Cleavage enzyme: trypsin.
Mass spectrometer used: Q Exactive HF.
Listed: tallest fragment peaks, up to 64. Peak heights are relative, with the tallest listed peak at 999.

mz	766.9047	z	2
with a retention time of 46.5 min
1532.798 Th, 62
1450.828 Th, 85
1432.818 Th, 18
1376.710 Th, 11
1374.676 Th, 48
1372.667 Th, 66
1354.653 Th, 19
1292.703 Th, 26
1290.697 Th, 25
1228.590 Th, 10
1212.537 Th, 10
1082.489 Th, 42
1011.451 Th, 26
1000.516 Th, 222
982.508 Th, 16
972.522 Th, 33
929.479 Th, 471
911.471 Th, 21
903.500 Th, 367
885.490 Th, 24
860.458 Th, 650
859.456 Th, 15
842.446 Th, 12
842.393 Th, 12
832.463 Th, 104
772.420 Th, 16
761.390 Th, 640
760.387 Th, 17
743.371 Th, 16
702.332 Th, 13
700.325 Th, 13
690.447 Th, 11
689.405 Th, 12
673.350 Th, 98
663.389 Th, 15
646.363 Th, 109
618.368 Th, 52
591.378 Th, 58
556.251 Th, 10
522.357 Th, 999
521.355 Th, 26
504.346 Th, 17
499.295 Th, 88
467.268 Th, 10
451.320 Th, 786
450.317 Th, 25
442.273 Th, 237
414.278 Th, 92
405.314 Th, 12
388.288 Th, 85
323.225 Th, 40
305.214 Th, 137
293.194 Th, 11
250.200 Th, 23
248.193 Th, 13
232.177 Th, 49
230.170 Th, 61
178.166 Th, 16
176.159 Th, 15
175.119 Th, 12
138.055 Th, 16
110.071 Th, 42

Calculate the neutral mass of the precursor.
A neutral mass of 1531.795 Da follows from (m/z − 1.00728) × 2.

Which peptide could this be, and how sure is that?
(tmtpro)-HGFDVC(triox)AK(tmtpro)
Confidence: 0.90
Not ruled out: none close

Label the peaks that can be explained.
110.071 is Imm-H; 305.214 is whole tag; 414.278 is a1; 442.273 is b1; 451.320 is y1; 499.295 is b2; 504.346 is y2-H2O; 522.357 is y2; 618.368 is a3; 646.363 is b3; 673.350 is y3; 761.390 is b4; 772.420 is y4; 832.463 is a5; 842.446 is b5-H2O; 860.458 is b5; 1011.451 is b6; 1082.489 is b7; 1532.798 is precursor